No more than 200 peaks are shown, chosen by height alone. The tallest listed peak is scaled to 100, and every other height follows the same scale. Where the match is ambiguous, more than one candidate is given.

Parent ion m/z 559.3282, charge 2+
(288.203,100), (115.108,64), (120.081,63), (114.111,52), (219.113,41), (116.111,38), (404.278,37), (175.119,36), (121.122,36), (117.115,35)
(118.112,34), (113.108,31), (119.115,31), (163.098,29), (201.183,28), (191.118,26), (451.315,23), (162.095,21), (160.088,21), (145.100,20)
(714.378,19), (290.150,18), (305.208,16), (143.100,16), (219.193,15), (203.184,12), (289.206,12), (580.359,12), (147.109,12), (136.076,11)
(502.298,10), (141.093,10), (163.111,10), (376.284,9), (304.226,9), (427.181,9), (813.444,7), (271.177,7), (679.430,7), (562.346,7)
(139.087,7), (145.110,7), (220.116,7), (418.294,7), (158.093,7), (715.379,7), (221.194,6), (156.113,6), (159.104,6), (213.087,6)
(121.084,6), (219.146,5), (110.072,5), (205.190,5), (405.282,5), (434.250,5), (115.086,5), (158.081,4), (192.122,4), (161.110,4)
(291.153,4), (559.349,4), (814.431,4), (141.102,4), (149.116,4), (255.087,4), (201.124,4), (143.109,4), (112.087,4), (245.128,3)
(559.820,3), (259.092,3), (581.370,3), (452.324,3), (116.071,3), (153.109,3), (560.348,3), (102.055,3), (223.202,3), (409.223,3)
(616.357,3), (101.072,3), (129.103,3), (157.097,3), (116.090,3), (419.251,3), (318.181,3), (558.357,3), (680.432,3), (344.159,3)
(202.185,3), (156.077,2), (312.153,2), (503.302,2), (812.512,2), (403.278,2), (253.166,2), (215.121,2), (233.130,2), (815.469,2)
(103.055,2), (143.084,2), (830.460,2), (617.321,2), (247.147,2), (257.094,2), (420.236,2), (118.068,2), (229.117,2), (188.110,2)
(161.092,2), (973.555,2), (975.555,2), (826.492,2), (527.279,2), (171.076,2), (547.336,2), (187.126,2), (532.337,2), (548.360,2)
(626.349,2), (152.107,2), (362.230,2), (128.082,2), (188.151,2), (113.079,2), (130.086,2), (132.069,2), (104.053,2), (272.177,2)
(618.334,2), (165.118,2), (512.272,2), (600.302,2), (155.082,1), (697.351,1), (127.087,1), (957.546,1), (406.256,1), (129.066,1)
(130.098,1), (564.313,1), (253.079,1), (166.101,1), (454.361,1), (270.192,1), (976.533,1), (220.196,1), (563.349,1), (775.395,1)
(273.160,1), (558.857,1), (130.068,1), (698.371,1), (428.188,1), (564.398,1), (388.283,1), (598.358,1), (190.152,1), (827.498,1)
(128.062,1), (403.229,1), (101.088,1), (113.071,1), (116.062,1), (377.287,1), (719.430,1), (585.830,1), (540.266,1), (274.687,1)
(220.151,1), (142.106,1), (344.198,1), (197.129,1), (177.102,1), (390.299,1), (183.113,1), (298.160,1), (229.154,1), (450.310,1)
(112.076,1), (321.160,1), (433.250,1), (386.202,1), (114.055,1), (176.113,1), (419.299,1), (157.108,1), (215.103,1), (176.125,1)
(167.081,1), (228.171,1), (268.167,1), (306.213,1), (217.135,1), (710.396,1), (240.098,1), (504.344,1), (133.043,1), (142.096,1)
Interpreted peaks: 175.12 y(1) +R, 288.20 y(2) +I, 403.23 y(3) +D, 502.30 y(4) +V, 617.32 y(5) +D, 714.38 y(6) +P, 404.28 b(1) +(+304.21)-V, 616.36 b(3) +PD, 830.46 b(5) +VD, 157.11 y(1)-H2O, 158.09 y(1)-NH3, 270.19 y(2)-H2O, 271.18 y(2)-NH3, 386.20 y(3)-NH3, 600.30 y(5)-NH3, 697.35 y(6)-NH3, 598.36 b(3)-H2O, 376.28 a(1), 312.15 internal PDV, 427.18 internal PDVD, 540.27 internal PDVDI, 112.09 R-NH3 immonium, 113.11 reporter ion, 114.11 reporter ion, 115.11 reporter ion, 116.11 reporter ion, 117.12 reporter ion, 118.11 reporter ion, 119.12 reporter ion, 121.12 reporter ion, 289.21 y(2) isotope, 377.29 a(1) isotope, 405.28 b(1) isotope, 428.19 internal PDVD isotope, 503.30 y(4) isotope, 715.38 y(6) isotope
Candidate peptides:
* (+304.21)-VPDVDIR - highly likely, 95%
Mods: an iTRAQ 8-plex tag on the N-terminus | Chemical formula: C42[13C]7H84N13[15N]O15 | Theoretical neutral mass: 1116.6446 Da | Backbone bonds with an ion: 6 of 6 | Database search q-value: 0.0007 | Measured neutral mass: 1116.642 Da | Residues the ladder does not order: none

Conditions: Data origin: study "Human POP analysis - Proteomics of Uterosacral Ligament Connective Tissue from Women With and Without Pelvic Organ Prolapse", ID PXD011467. Biological source: Homo sapiens. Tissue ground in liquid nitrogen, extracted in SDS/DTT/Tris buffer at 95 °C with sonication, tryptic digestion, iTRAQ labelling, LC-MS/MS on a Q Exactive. The sample: material: uterosacral ligament connective tissue. Proteins were proteolysed with trypsin. Instrument = Q Exactive.